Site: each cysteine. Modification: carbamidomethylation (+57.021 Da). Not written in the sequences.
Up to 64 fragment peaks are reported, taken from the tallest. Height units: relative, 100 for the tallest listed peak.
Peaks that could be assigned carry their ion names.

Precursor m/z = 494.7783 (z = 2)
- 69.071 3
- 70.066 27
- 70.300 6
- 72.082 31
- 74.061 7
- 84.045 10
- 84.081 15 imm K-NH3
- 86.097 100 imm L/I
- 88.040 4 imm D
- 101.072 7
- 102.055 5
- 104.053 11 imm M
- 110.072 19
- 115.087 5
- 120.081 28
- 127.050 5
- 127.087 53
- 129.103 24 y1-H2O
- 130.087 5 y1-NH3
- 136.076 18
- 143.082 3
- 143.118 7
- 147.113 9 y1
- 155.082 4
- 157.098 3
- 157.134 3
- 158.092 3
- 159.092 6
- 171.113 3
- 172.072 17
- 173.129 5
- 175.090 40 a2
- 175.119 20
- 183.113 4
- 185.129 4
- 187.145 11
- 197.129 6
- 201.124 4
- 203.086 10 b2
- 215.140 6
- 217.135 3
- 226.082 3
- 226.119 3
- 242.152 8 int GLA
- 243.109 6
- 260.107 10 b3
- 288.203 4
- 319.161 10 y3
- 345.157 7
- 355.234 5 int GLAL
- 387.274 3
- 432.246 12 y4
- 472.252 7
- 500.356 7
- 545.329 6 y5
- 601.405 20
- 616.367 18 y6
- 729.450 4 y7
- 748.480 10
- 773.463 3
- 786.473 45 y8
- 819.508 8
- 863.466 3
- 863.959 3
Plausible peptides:
1) AMGLALLGDK - 0.99
Chemical formula: C43H77N11O13S
Theoretical neutral mass: 987.5423 Da
Error: -0.3 ppm
Matched intensity: 44%
Bonds covered: 7 of 9
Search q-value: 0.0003
Precursor neutral mass: 987.542 Da

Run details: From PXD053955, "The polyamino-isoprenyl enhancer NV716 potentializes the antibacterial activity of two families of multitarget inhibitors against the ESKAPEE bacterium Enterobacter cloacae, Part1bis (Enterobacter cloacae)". The sample was obtained from Enterobacter cloacae. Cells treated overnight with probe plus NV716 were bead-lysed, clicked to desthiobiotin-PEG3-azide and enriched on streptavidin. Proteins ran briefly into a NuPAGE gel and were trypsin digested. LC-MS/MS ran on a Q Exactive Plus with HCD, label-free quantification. The sample: strain: ATCC 23355; material: cell lysate; extract: streptavidin enrichment of click-labelled proteins. The enzyme used for digestion was trypsin. MS/MS acquired on Q Exactive Plus. Fragments with a clear isotope pattern were recalculated as singly charged ions.